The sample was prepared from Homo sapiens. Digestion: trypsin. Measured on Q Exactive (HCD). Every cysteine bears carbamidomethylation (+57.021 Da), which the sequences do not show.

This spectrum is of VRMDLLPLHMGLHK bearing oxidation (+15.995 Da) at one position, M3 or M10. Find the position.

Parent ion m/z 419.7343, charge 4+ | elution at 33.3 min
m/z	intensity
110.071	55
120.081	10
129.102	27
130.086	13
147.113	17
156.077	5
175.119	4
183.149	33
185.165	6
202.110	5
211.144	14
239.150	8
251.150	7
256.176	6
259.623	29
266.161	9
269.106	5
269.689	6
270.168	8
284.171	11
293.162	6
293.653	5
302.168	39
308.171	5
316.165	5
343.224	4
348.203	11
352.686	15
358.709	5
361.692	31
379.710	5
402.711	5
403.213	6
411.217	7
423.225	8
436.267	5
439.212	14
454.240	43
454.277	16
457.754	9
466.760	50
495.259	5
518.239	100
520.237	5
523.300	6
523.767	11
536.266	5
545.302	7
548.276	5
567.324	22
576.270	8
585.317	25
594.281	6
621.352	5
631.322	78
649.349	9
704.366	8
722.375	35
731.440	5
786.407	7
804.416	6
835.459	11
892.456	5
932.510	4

Site assignment: M3 (VRM[Oxidation]DLLPLHMGLHK). Placement on M3 fits y8++ at 466.760, b4 at 518.239 and y6 at 722.375; placement on M10 does not.

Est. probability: 0.99
Fragment matches:
518.239: b4
631.322: b5
110.071: immonium H
466.760: y8++
454.240: b4-CH4SO
722.375: y6
183.149: LP-CO internal
361.692: y6++
259.623: b4++
129.102: y1-H2O
585.317: y5
567.324: b5-CH4SO
147.113: y1
454.277: y4
211.144: LP internal
439.212: LHMG internal
130.086: y1-NH3
835.459: y7
348.203: PLH internal
284.171: y2
120.081: b2-NH3++
266.161: y2-H2O
649.349: PLHMGL internal
239.150: b2-NH3
251.150: LH internal
256.176: b2
523.300: y9++
403.213: b3
293.162: y5++
202.110: b3++
269.106: HM internal
316.165: b5++
308.171: GLH internal
536.266: PLHMG internal
436.267: y4-H2O
932.510: y8